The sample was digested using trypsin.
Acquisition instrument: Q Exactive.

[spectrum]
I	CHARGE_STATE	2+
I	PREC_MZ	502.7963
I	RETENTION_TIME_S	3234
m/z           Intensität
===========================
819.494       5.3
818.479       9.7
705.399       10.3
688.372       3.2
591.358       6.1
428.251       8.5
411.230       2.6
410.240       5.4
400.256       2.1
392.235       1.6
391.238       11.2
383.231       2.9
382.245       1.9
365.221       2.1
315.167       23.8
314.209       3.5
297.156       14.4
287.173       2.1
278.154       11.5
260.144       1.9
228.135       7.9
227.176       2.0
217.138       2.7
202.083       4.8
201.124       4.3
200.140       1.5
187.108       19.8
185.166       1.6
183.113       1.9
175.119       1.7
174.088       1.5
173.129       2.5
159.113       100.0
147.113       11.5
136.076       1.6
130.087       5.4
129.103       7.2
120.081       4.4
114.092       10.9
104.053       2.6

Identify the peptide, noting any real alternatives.
SVLNSILMK
Certainty: 0.99

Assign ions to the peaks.
| m/z | ion |
|---|---|
| 159.113 | a2 |
| 315.167 | internal LNS |
| 187.108 | b2 |
| 297.156 | internal LNS-H2O |
| 147.113 | y1 |
| 278.154 | y2 |
| 391.238 | y3 |
| 705.399 | y6 |
| 818.479 | y7 |
| 428.251 | internal LNSI |
| 228.135 | internal LN |
| 129.103 | y1-H2O |
| 591.358 | y5 |
| 130.087 | y1-NH3 |
| 202.083 | internal NS |
| 201.124 | internal SI |
| 314.209 | internal SIL |
| 688.372 | y6-NH3 |
| 104.053 | M immonium |
| 173.129 | internal SI-CO |
| 287.173 | y5-H2O++ |
| 227.176 | internal IL |
| 260.144 | y2-H2O |
| 183.113 | internal SI-H2O |
| 174.088 | internal NS-CO |
| 200.140 | internal LN-CO |

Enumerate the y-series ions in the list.
y1, y2, y3, y5, y6 and y7.

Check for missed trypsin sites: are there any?
Missed cleavages: none.